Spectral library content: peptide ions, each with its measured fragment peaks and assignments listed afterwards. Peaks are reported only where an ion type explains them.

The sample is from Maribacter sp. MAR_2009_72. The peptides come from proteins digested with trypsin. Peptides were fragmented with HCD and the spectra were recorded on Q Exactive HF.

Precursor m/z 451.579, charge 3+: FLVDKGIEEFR
BEGIN PEAKS
m_z:112.087, y:2, id:immonium R-NH3
m_z:120.081, y:100, id:immonium F
m_z:158.092, y:15, id:y1-NH3
m_z:175.119, y:40, id:y1
m_z:185.165, y:9, id:LV-CO internal
m_z:187.107, y:10, id:VD-CO internal
m_z:213.159, y:3, id:LV internal
m_z:215.103, y:3, id:VD internal
m_z:226.119, y:11, id:y3(2+)
m_z:233.165, y:37, id:a2
m_z:244.129, y:11, id:DK internal
m_z:249.123, y:4, id:EF-CO internal
m_z:259.108, y:2, id:EF-H2O internal
m_z:261.159, y:8, id:b2
m_z:277.120, y:2, id:EF internal
m_z:305.162, y:4, id:y2-NH3
m_z:322.187, y:78, id:y2
m_z:431.226, y:3, id:y7-NH3(2+)
m_z:433.219, y:28, id:y3-H2O
m_z:434.206, y:13, id:y3-NH3
m_z:439.740, y:20, id:y7(2+)
m_z:497.251, y:13, id:y8(2+)
m_z:537.779, y:3, id:y9-H2O(2+)
m_z:546.789, y:12, id:y9(2+)
m_z:580.269, y:12, id:y4
m_z:603.322, y:4, id:y10(2+)
m_z:603.828, y:4, id:y10(2+) 13C
m_z:693.351, y:6, id:y5
m_z:750.377, y:44, id:y6
m_z:878.476, y:7, id:y7
m_z:993.497, y:8, id:y8
END PEAKS
Conf.: 0.99